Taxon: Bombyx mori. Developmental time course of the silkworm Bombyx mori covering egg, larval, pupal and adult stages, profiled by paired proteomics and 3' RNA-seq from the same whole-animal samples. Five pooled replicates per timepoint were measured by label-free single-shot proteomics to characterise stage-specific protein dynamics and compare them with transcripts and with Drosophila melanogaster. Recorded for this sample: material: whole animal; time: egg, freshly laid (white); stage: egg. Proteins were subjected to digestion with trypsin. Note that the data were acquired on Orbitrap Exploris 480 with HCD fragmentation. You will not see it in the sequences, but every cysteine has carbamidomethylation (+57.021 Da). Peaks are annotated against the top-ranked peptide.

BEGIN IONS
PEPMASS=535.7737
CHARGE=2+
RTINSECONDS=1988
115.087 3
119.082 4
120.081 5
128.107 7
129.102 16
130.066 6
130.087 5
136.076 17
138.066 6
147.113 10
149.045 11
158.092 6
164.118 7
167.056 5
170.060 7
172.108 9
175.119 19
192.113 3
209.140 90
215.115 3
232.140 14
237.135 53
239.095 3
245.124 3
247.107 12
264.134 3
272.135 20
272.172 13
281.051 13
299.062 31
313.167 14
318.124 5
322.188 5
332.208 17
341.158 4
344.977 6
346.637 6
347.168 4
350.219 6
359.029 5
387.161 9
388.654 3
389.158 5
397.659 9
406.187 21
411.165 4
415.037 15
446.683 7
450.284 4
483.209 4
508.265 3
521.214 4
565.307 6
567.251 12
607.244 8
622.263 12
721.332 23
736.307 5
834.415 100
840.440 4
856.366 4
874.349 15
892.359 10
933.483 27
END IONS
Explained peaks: 175.119 y1 +R, 406.187 y3 +AC, 521.214 y4 +D, 622.263 y5 +T, 721.332 y6 +V, 834.415 y7 +L, 933.483 y8 +V, 237.135 b2 +HV, 350.219 b3 +L, 158.092 y1-NH3, 318.124 y2-NH3, 389.158 y3-NH3, 332.208 b3-H2O, 209.140 a2
First choice: HVLVTDACR
Posterior probability: 0.99
Modified residues: only the fixed ones
Chemical formula: C44H75N15O14S
Monoisotopic mass: 1069.5339 Da